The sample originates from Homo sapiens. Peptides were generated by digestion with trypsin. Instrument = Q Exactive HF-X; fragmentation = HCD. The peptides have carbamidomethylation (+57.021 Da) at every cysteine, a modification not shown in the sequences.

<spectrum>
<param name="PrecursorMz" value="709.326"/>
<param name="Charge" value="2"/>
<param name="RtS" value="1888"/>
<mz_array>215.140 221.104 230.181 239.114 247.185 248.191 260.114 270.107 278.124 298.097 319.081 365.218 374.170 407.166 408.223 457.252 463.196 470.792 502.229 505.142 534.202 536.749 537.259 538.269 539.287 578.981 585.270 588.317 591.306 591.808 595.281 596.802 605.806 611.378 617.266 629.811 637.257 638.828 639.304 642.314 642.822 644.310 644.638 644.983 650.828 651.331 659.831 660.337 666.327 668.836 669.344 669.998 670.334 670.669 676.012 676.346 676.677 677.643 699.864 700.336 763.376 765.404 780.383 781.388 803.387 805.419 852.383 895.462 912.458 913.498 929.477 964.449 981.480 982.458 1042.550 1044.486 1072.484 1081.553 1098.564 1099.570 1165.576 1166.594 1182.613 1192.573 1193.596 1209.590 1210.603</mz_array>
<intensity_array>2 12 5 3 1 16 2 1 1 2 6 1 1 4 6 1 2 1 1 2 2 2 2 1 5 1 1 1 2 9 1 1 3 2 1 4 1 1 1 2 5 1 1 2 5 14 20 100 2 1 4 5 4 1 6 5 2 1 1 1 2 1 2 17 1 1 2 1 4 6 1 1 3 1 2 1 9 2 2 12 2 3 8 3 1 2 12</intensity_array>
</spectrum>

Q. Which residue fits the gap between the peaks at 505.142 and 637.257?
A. Between the peaks lies a gap of 132.115, matching lysine (K) with a SILAC label, for which the residue mass is 132.120.

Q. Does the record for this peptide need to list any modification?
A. Yes, list phosphorylation on T2, a SILAC label on K5 and a SILAC label on K11.

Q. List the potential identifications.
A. HT(ph)GEK(+4)PFECPK(+4)
Certainty: 0.99

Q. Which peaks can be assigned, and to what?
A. 221.10 -> b2-H3PO4 | 230.18 -> y2-H2O | 248.19 -> y2 | 278.12 -> b3-H3PO4 | 319.08 -> b2 | 374.17 -> internal PFE | 407.17 -> b4-H3PO4 | 408.22 -> y3 | 457.25 -> y7(2+) | 505.14 -> b4 | 534.20 -> internal PFEC | 536.75 -> b9-H3PO4(2+) | 537.26 -> y4 | 539.29 -> b5-H3PO4 | 585.27 -> b10-H3PO4(2+) | 591.81 -> y10-H3PO4(2+) | 637.26 -> b5 | 660.34 -> precursor-H3PO4(2+) | 666.33 -> y5-H2O | 763.38 -> y6-H2O | 781.39 -> y6 | 912.46 -> b8-H3PO4 | 913.50 -> y7 | 1042.55 -> y8 | 1072.48 -> b9-H3PO4 | 1081.55 -> y9-H2O | 1099.57 -> y9 | 1182.61 -> y10-H3PO4

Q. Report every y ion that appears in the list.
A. y2, y3, y4, y6, y7, y8 and y9.